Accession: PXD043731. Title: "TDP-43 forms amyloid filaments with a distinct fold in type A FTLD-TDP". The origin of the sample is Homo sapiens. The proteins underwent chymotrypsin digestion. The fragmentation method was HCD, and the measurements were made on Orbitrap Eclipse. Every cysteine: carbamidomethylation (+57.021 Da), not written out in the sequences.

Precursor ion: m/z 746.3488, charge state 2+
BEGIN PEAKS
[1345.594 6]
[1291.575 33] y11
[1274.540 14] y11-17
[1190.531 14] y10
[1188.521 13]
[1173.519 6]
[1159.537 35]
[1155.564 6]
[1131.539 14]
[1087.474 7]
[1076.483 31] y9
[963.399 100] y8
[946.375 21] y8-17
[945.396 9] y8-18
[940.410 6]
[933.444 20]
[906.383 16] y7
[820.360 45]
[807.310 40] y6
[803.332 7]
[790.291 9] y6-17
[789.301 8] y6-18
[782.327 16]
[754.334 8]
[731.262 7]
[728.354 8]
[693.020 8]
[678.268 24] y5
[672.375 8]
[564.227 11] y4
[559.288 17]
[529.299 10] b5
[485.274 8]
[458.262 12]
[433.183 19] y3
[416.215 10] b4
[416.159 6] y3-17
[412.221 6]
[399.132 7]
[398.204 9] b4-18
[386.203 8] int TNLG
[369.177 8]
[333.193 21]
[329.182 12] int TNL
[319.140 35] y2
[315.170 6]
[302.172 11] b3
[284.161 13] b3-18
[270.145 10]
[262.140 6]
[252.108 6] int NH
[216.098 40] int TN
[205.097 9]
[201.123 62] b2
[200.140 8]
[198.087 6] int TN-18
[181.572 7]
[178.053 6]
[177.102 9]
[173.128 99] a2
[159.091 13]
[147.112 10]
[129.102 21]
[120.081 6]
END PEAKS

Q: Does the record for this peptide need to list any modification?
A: The answer is no.

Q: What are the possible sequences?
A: TVTNLGVENMNHY (very strong, 99%)

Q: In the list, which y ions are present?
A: y2, y3, y4, y5, y6, y7, y8, y9, y10 and y11.

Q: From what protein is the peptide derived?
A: Tyrosine-protein phosphatase non-receptor type 9 (PTPN9, P43378), residues 430 to 442.

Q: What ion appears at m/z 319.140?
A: That peak, m/z 319.140, is y2: the last 2 residues (HY), charge 1+.